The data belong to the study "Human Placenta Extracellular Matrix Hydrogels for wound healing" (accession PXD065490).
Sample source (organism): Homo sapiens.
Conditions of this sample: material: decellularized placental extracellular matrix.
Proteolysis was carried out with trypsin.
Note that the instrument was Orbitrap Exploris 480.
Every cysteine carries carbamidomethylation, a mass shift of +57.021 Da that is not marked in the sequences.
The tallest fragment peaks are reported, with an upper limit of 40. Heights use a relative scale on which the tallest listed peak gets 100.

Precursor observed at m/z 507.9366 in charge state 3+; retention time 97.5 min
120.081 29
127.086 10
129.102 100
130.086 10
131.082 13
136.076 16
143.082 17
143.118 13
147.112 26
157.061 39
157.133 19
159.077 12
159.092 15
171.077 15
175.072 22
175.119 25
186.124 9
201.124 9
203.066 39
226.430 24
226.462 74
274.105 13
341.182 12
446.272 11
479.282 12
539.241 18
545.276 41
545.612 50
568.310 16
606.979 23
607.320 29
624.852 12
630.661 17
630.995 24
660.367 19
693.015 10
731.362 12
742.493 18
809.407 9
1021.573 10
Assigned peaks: 147.112: y1 | 1021.573: y9 | 568.310: y10++ | 624.852: y11++ | 660.367: y12++ | 203.066: b2 | 274.105: b3 | 129.102: y1-H2O | 130.086: y1-NH3 | 175.072: a2
Hits:
- SDALNSAIDKMTKK | very likely
Modifications: none
Chemical formula: C63H112N18O23S
Theoretical neutral mass: 1520.7868 Da
Precursor error: +0.7 ppm
Cleavages seen: 5 of 13
From protein: Catenin alpha-1 (CTNNA1, P35221)